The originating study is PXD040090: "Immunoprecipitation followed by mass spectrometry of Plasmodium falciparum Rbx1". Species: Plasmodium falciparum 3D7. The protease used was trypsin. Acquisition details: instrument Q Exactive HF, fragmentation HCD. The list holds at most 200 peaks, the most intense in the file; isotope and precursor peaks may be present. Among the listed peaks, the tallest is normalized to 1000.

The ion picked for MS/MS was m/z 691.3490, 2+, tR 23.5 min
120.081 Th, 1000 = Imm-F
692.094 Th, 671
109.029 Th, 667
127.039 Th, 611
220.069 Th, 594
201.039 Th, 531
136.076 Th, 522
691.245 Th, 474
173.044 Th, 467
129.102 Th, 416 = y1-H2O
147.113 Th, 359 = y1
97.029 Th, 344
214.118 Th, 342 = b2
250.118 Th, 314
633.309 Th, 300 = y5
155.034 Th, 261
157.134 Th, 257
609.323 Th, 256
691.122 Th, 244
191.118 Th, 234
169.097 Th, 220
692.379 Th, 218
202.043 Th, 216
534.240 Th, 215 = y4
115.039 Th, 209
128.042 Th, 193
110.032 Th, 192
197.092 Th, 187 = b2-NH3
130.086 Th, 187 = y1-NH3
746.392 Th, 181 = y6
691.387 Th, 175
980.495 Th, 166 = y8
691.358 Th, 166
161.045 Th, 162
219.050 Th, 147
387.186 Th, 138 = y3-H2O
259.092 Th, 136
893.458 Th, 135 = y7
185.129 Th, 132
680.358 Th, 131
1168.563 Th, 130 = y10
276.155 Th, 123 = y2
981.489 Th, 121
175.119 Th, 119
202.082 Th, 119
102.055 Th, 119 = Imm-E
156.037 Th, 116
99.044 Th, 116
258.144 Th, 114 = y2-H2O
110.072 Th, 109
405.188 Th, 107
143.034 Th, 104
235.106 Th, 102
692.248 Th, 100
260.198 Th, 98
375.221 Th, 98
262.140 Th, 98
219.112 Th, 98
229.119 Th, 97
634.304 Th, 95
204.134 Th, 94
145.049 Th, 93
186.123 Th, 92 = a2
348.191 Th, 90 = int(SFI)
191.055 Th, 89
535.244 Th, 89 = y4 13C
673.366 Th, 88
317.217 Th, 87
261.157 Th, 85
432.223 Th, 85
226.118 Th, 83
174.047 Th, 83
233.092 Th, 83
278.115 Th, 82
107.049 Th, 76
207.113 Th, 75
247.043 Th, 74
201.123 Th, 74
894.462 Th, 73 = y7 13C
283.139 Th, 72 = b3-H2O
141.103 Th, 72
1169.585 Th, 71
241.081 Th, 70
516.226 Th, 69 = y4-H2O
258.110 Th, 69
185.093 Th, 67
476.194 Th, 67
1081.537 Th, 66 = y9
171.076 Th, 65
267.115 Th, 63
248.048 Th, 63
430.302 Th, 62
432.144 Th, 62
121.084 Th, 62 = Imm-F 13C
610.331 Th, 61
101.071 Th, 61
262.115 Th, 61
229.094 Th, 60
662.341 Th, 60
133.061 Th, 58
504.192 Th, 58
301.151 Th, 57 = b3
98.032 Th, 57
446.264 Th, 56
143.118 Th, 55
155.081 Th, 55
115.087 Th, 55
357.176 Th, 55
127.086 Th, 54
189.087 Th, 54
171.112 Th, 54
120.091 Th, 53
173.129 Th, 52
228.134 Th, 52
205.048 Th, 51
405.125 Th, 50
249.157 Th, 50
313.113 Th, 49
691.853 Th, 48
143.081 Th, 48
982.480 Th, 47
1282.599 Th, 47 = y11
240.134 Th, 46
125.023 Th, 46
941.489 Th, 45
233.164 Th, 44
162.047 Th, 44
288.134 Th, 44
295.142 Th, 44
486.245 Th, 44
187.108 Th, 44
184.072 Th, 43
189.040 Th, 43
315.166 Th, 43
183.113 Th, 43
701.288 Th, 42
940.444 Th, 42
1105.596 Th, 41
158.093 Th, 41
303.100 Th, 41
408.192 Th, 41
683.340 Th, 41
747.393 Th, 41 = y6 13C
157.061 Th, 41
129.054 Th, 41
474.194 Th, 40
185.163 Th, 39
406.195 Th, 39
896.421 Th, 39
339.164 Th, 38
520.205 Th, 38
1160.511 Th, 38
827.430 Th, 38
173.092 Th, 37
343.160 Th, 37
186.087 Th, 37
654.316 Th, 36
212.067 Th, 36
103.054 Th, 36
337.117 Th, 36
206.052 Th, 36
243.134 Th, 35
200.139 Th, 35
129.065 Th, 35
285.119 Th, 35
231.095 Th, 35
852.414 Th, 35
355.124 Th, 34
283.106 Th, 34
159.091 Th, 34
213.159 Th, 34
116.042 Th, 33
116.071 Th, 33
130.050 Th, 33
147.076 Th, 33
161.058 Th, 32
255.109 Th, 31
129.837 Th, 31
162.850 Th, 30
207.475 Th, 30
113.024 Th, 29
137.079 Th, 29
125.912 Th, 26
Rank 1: VNSTSFIVEEEK
ID confidence: 99%
Explained intensity: 23%; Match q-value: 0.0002; From protein: Syntaxin, Qa-SNARE family (PF3D7_1210100, Q8I5U8); Protein's organism: Plasmodium falciparum; Neutral mass: 1380.683 Da; Order not shown by the fragments: none